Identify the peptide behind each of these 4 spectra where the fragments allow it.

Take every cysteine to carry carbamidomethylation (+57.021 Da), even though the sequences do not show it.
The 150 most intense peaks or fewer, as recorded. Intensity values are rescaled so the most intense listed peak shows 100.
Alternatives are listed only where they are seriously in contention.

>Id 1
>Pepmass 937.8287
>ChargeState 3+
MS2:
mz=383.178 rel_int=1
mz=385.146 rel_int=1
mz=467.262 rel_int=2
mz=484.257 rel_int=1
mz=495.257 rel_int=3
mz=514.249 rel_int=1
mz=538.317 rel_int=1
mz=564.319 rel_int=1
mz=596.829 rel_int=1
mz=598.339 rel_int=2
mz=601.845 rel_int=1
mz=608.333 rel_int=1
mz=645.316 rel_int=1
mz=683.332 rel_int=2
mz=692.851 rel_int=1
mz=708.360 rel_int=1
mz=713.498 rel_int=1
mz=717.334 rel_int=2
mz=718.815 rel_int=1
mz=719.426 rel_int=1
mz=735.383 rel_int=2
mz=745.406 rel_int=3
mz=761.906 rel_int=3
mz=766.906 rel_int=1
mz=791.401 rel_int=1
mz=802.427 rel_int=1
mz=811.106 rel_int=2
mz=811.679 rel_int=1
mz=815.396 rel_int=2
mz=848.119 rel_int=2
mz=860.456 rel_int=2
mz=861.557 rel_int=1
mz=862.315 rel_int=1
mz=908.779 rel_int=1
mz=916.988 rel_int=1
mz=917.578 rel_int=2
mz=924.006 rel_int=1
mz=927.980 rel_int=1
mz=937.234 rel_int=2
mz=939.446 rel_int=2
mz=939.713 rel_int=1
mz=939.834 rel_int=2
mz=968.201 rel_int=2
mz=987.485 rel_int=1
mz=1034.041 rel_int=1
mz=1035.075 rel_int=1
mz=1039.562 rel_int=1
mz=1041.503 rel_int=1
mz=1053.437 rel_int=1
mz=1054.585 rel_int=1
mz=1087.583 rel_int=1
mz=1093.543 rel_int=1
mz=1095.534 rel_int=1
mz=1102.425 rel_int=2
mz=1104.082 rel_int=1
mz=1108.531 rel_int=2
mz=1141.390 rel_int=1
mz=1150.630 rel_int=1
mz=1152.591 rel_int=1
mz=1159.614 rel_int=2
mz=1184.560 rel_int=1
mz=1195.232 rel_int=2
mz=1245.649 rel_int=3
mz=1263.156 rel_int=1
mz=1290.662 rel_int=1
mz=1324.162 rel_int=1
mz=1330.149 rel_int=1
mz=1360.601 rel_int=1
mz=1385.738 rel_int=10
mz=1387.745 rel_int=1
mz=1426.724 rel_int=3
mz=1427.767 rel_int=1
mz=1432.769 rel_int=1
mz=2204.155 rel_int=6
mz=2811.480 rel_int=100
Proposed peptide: YAFLLHGYQPVHPSFPVEVLIN[Deamidated]GGR
Conf.: 70%
Close rivals: none close
Measured neutral mass: 2810.464 Da
Fragment annotation: 2811.480 precursor, 1385.738 y_13, 2204.155 y_20, 495.257 b_4, 761.906 y_14 2+, 745.406 b_6, 1426.724 b_12, 927.980 b_16 2+, 1034.041 y_19 2+, 802.427 b_7, 608.333 b_5, 1290.662 b_23 2+, 924.006 y_17 2+, 1054.585 y_10, 1093.543 b_9

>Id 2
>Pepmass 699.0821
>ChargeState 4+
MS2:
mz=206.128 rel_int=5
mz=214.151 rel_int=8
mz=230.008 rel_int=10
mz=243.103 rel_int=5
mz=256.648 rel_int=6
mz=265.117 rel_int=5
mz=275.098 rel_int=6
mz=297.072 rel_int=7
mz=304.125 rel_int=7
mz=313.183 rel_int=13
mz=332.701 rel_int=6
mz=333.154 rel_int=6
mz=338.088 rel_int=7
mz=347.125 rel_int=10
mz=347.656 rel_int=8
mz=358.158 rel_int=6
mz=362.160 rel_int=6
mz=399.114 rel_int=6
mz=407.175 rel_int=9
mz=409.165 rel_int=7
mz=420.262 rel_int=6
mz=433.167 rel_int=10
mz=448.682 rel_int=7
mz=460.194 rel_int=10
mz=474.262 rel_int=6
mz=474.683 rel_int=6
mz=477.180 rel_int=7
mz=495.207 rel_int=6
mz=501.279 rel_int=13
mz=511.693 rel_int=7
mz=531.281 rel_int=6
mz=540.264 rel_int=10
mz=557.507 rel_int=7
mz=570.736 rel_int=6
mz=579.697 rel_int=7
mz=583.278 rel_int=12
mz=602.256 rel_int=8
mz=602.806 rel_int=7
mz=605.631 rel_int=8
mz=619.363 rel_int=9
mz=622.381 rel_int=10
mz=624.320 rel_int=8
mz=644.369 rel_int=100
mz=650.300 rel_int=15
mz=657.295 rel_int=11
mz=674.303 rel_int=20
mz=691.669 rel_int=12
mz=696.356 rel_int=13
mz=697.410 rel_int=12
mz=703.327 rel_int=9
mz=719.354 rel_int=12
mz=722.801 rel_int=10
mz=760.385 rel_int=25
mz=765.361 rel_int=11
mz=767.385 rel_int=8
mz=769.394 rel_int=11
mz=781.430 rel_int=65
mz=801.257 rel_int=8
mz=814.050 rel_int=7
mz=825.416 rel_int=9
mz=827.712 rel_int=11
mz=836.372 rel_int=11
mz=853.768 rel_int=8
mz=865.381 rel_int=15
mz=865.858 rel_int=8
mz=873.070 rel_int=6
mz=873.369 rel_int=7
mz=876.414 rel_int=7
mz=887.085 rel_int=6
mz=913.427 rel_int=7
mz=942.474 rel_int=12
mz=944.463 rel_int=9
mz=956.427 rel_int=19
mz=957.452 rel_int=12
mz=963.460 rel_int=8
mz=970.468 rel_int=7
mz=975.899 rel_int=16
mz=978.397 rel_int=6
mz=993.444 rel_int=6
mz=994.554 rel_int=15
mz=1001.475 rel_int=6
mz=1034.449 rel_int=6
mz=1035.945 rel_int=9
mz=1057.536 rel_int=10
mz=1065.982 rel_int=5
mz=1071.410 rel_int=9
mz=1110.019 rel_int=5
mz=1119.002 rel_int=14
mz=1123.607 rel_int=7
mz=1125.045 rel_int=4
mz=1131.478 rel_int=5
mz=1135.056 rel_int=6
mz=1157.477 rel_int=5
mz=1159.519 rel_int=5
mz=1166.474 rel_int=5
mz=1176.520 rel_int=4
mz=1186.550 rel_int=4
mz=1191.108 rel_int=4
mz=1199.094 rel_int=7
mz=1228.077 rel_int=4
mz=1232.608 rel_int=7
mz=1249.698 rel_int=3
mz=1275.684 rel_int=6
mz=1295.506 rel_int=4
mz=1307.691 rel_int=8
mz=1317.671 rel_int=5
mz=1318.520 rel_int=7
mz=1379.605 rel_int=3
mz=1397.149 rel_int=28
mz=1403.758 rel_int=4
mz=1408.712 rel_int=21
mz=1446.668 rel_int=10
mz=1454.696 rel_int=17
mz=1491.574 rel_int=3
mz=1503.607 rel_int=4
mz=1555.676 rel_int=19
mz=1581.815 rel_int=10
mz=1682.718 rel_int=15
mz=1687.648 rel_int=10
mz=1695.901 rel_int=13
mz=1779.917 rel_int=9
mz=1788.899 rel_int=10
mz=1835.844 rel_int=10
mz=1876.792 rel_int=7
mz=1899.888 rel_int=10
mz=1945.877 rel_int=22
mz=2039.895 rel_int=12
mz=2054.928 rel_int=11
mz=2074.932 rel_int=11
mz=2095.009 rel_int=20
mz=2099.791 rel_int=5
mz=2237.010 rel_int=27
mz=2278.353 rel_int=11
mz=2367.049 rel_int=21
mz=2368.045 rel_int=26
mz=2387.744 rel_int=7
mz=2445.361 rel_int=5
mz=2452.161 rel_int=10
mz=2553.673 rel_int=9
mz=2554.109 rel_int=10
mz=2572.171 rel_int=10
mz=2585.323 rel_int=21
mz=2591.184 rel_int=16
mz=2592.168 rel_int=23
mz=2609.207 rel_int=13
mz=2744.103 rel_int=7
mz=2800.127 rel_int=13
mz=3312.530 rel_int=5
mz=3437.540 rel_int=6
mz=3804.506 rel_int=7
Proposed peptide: AIQIM[Oxidation]YQNLQQDGLENVHLEQVR with a calcium ion in place of two protons (+37.947 Da) (unlocalised)
Conf.: 40%
Close rivals: none close
Measured neutral mass: 2792.299 Da
Fragment annotation: 644.369 y_5, 781.430 y_6, 2592.168 y_21-H2O isotope, 2591.184 y_21-H2O, 994.554 y_8, 313.183 b_3, 2609.207 y_21, 719.354 b_6-NH3, 827.712 y_20 3+, 1446.668 y_12, 1123.607 y_9, 531.281 y_4, 1275.684 y_11-H2O

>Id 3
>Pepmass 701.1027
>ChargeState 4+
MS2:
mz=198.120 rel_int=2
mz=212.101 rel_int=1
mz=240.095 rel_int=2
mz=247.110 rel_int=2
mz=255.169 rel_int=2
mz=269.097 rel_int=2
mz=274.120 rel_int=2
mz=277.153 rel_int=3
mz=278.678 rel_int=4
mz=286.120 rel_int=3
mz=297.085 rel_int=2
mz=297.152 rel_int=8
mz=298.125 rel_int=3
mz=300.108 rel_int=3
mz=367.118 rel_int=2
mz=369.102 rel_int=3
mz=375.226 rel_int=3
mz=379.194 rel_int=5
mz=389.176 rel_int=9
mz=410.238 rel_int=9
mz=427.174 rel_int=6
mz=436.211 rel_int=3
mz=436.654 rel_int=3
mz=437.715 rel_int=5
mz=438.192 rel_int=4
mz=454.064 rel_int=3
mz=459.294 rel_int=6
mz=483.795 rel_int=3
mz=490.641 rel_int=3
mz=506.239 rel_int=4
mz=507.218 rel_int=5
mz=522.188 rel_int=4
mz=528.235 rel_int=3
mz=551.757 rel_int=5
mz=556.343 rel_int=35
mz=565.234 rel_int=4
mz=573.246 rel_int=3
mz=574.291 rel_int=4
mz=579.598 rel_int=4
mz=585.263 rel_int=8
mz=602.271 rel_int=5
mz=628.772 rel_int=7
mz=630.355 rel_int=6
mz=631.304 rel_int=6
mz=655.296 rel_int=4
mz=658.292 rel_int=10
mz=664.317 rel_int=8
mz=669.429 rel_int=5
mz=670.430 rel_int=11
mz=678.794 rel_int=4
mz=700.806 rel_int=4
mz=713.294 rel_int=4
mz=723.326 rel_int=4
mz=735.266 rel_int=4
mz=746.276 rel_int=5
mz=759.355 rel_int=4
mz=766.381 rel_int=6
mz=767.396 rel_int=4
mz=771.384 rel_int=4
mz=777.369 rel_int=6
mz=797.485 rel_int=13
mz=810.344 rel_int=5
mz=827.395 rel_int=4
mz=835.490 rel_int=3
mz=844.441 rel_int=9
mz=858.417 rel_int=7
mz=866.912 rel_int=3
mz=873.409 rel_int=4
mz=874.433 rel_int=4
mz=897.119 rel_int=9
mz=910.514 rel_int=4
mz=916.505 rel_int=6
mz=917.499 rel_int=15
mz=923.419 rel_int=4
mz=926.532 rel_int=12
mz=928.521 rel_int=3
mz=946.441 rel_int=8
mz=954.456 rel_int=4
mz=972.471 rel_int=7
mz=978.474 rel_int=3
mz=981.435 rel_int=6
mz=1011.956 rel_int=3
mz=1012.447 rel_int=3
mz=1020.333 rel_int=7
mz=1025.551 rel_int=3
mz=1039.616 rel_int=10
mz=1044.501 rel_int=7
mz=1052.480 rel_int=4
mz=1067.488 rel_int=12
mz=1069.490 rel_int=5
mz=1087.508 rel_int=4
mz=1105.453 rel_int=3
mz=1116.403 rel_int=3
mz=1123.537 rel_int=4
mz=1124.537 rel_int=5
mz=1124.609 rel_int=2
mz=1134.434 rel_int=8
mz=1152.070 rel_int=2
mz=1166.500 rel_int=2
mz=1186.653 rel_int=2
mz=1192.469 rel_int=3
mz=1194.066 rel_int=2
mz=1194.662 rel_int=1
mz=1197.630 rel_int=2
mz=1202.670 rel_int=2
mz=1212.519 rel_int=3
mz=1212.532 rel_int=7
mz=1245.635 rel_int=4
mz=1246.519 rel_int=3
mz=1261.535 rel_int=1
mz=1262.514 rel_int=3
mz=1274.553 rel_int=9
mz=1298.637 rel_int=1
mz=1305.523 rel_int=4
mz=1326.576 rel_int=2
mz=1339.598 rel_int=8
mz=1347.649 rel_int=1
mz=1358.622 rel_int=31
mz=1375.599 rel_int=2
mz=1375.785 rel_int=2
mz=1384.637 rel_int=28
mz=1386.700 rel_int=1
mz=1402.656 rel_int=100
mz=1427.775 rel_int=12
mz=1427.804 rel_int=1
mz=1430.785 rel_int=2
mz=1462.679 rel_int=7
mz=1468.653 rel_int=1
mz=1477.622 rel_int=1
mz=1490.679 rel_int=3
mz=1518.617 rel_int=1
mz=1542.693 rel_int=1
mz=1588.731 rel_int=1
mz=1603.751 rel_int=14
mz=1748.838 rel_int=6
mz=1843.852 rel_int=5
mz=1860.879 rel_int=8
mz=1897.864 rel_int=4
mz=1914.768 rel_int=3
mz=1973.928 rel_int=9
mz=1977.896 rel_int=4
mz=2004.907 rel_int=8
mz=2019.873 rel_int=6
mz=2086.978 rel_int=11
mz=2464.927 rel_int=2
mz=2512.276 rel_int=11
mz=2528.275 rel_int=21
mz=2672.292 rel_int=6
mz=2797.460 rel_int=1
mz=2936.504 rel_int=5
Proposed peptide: LCYNSN[Deamidated]HENLKPQYLEQLPAQLK
Conf.: 30%
Close rivals: LCYN[Deamidated]SNHENLKPQYLEQLPAQLK [30%]; LCYNSNHEN[Deamidated]LKPQYLEQLPAQLK [25%]
Same sequence; the site is what is uncertain.
Species: Mus musculus
Measured neutral mass: 2800.382 Da
Fragment annotation, assuming the first: 556.343 y_5, 2528.275 y_21, 797.485 y_7, 1427.775 y_12, 926.532 y_8, 1039.616 y_9, 2004.907 b_16, 459.294 y_4, 669.429 y_6, 678.794 b_11-H2O 2+, 735.266 b_6-H2O, 1123.537 b_18 2+, 278.678 y_5 2+, 1116.403 b_9-NH3, 1246.519 b_10, 274.120 b_2, 1202.670 y_10

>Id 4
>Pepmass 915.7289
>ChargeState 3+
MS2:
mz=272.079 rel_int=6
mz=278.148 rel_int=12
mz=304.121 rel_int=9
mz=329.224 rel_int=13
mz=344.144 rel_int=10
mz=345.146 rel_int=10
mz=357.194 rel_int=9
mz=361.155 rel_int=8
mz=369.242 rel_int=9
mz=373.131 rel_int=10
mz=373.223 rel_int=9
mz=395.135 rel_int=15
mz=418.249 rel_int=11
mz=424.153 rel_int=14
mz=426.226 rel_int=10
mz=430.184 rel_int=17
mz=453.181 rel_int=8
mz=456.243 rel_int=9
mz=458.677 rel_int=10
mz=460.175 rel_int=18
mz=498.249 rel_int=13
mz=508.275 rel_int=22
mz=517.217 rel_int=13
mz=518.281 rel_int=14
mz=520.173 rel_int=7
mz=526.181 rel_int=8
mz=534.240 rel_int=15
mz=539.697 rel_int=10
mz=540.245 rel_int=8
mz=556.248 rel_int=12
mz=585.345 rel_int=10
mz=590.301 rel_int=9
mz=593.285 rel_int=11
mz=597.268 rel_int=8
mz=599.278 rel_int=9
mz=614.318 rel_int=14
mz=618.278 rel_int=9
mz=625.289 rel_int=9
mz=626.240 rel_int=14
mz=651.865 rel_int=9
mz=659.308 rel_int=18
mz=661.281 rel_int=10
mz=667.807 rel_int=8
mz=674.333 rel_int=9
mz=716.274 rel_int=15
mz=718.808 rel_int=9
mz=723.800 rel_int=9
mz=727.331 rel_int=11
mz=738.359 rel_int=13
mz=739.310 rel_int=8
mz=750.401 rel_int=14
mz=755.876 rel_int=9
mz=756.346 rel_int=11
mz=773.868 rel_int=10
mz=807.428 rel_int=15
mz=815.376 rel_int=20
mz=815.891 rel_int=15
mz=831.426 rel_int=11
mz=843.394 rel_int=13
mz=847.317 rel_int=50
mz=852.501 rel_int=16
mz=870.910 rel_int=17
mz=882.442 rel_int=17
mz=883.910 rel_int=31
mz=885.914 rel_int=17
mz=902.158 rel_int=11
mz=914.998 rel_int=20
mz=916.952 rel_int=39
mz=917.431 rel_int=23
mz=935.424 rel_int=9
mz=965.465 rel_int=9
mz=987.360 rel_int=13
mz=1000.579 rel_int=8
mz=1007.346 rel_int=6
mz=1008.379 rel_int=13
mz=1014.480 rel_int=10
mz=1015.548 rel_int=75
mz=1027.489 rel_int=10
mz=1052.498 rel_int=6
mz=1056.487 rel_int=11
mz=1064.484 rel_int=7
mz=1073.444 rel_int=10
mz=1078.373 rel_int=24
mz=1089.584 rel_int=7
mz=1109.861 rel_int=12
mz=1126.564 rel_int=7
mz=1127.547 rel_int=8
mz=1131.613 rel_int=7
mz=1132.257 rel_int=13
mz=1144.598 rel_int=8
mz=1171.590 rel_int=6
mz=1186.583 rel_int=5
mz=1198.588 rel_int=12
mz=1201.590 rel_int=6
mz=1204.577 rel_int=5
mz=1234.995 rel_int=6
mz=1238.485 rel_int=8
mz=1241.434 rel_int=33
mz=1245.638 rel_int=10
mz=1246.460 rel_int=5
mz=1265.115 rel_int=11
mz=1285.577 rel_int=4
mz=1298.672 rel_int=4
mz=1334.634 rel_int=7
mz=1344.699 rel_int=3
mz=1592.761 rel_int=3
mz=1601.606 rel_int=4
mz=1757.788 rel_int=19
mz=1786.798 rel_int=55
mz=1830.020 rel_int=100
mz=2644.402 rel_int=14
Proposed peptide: MT[Dehydrated]EQPM[Oxidation]MCAYCVTEPSAGSDVAAIK
Conf.: 15%
Close rivals: MT[Dehydrated]EQP[Oxidation]MMCAYCVTEPSAGSDVAAIK [5%]; M[Oxidation]T[Dehydrated]EQPMMCAYCVTEPSAGSDVAAIK [5%]; M[Oxidation]TE[Dehydrated]QPMMCAYCVTEPSAGSDVAAIK [5%]
Same sequence; the site is what is uncertain.
Measured neutral mass: 2744.165 Da
Fragment annotation, assuming the first: 1015.548 y_11, 847.317 b_7, 1241.434 b_10, 1078.373 b_9, 508.275 y_11 2+, 716.274 b_6, 614.318 y_13-H2O 2+, 1245.638 y_13, 1127.547 y_12-NH3, 1144.598 y_12, 1126.564 y_12-H2O, 1007.346 b_8, 1601.606 b_13, 1344.699 y_14

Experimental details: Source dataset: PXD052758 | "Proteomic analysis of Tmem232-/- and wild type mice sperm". Biological source: Mus musculus. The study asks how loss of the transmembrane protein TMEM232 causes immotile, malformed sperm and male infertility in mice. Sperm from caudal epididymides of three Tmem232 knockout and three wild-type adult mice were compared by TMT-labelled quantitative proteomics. Proteolysis: trypsin. The instrument in this experiment was timsTOF Pro. Fragment peaks have been charge-reduced to 1+ wherever their charge could be determined.